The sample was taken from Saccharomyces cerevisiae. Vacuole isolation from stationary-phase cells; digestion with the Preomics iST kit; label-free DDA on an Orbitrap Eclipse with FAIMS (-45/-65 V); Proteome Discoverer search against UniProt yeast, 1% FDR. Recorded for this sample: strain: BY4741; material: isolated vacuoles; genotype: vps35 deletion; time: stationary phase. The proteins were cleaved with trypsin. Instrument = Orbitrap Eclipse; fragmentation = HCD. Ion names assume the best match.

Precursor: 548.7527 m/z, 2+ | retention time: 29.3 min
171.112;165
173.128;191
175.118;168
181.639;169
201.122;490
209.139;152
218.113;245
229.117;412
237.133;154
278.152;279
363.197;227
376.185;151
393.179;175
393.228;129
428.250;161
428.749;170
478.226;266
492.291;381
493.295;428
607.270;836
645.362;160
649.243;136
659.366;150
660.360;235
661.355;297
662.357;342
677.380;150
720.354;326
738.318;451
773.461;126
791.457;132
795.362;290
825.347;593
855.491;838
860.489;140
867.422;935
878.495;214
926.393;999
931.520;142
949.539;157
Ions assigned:
y(8)+	926.393
y(5)+	607.270
y(7)+	825.347
y(6)+	738.318
y(2)+	278.152
y(3)+	393.179
b(2)+	171.112
Suggested sequence: GITSMDVDMK (confident)
Molecular formula: C44H77N11O17S2
Monoisotopic mass: 1095.4940 Da
Matched intensity: 29%
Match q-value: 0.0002
Organism: Saccharomyces cerevisiae
Precursor neutral mass: 1095.491 Da